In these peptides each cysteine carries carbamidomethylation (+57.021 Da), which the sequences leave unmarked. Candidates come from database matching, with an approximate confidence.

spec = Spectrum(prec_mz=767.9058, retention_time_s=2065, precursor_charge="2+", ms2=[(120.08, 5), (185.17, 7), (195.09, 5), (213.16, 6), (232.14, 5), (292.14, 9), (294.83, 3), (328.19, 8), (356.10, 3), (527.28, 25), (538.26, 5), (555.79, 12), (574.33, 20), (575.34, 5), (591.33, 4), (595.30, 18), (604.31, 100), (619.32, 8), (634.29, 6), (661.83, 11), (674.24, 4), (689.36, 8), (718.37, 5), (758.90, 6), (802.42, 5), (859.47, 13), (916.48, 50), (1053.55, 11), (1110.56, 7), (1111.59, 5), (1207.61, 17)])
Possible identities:
- VLDPGHGGIDTGAIGR (99%)
Formula: C65H107N21O22 | Calculated mass: 1533.7900 Da | Explained intensity: 90% | Bond coverage: 10 of 15 | Protein's organism: Escherichia coli | Order not shown by the fragments: G8-I9, T11-I14, G15-R16
Annotation: 232.14 -> y2 +GR, 574.33 -> y6, 689.36 -> y7 +D, 859.47 -> y9 +GI, 916.48 -> y10 +G, 1053.55 -> y11 +H, 527.28 -> y11(2+), 1110.56 -> y12 +G, 555.79 -> y12(2+), 1207.61 -> y13 +P, 604.31 -> y13(2+), 661.83 -> y14(2+) +D, 718.37 -> y15(2+) +L, 213.16 -> b2 +VL, 328.19 -> b3 +D, 619.32 -> b6 +PGH, 595.30 -> y13-18(2+), 185.17 -> a2, 591.33 -> a6, 758.90 -> precursor-18(2+), 195.09 -> internal GH, 292.14 -> internal PGH

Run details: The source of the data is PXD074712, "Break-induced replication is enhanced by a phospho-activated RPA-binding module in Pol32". The study's record names Escherichia coli and Saccharomyces cerevisiae. Conditions of this sample: material: recombinant Trx-Pol32 RBM (aa 248-264) fusion protein expressed in E. coli; treatment: in vitro kinase reaction with TAP-tagged Cdc5. Protein cleavage by trypsin. The spectra come from Orbitrap Exploris 480, and fragmentation was by HCD.